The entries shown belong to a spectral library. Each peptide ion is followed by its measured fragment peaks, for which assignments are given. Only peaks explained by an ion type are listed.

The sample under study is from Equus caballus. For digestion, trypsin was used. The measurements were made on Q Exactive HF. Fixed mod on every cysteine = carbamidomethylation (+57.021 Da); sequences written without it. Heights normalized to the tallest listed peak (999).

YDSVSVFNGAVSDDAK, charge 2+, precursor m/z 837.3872
mz: 136.076, int: 999 = imm(Y)
mz: 159.113, int: 232 = int(SV-CO)
mz: 187.108, int: 168 = int(SV)
mz: 218.150, int: 181 = y2
mz: 279.098, int: 682 = b2
mz: 348.119, int: 611 = b3-H2O
mz: 366.130, int: 242 = b3
mz: 535.235, int: 555 = y5
mz: 634.304, int: 210 = y6
mz: 876.410, int: 190 = y9
mz: 1023.475, int: 236 = y10
mz: 1209.579, int: 422 = y12
Probability correct: 99%

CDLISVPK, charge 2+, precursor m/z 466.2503
mz: 130.087, int: 96 = y1-NH3
mz: 133.043, int: 168 = a1
mz: 147.113, int: 201 = y1
mz: 173.129, int: 84 = int(IS-CO)
mz: 199.181, int: 58 = int(LI-CO)
mz: 201.124, int: 111 = int(IS)
mz: 226.155, int: 177 = y2-H2O
mz: 227.176, int: 23 = int(LI)
mz: 229.118, int: 57 = int(DL)
mz: 244.166, int: 999 = y2
mz: 248.070, int: 62 = a2
mz: 258.055, int: 26 = b2-H2O
mz: 276.065, int: 325 = b2
mz: 296.198, int: 85 = int(LIS-H2O)
mz: 314.208, int: 19 = int(LIS)
mz: 343.234, int: 67 = y3
mz: 371.138, int: 25 = b3-H2O
mz: 389.149, int: 184 = b3
mz: 430.266, int: 93 = y4
mz: 543.350, int: 43 = y5
mz: 656.434, int: 26 = y6
Probability correct: 99%